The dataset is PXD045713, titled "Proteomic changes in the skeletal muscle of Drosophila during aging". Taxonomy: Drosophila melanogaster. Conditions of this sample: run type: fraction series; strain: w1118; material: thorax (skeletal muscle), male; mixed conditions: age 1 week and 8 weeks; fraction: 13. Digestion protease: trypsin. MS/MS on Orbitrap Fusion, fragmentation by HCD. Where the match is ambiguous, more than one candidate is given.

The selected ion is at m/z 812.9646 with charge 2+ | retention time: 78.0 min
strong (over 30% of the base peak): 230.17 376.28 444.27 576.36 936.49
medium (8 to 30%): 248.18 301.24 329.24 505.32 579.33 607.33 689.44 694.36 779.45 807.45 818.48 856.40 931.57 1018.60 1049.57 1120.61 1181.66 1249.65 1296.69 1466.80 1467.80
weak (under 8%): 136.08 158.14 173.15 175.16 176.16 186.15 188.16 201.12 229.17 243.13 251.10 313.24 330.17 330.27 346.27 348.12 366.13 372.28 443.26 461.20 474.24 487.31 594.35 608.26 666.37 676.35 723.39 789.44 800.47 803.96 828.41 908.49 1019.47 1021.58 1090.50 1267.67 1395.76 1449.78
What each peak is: y1+ +K(+229.16) (376.28), y2+ +E (505.32), y3+ +A (576.36), y4+ +L (689.44), y5+ +E (818.48), y6+ +L (931.57), y7+ +S (1018.60), y8+ +Y (1181.66), y9+ +D (1296.69), b1+ +(+229.16)-V (329.24), b2+ +D (444.27), b3+ +Y (607.33), b4+ +S (694.36), b5+ +L (807.45), b6+ +E (936.49), b7+ +L (1049.57), b8+ +A (1120.61), b9+ +E (1249.65), y2-H2O+ (487.31), y5-H2O+ (800.47), b4-H2O+ (676.35), b5-H2O+ (789.44), a1+ (301.24), a3+ (579.33), a4+ (666.37), a5+ (779.45), a6+ (908.49), a7+ (1021.58), parent-H2O++ (803.96), int SL (201.12), int LE (243.13), int YS (251.10), int SLE (330.17), int DYS-H2O (348.12), int DYS (366.13), imm(Y) (136.08), tag ion (230.17)
Assignment: (+229.16)-VDYSLELAEK(+229.16) (prob. 0.99)
Elemental formula: C68[13C]8H123N13[15N]2O23; Monoisotopic mass: 1623.9125 Da; Error: +1.3 ppm; Backbone bonds with an ion: 9 of 9; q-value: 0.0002; Precursor neutral mass: 1623.915 Da